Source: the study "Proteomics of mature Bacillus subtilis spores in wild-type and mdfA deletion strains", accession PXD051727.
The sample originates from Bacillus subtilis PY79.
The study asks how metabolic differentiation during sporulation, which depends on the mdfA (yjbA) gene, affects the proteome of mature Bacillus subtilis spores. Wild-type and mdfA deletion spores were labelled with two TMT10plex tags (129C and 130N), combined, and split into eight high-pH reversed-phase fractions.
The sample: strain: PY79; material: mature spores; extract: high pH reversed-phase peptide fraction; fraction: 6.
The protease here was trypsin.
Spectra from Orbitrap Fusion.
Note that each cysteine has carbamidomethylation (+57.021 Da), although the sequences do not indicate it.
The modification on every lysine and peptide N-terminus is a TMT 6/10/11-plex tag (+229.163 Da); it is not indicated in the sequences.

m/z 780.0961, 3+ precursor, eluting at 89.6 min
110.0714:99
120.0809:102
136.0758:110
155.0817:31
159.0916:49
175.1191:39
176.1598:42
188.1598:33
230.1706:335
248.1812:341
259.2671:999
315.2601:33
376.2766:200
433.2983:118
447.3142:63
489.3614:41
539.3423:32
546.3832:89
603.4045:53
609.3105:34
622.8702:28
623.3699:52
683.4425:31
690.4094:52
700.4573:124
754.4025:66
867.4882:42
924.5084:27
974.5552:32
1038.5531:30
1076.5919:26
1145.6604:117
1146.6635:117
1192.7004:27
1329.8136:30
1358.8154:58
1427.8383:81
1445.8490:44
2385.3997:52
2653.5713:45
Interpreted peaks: 120.0809 immonium F, 136.0758 immonium Y, 230.1706 cleaved tag, 376.2766 y(1), 433.2983 y(2), 546.3832 y(3), 603.4045 y(4), 700.4573 y(5), 754.4025 b(4), 867.4882 b(5), 924.5084 b(6), 974.5552 b(7)-CH4SO, 1038.5531 b(7)
Call: M[Oxidation]LTYIGNVTVN[Ammonia-loss]GFPGIGK, probability 65%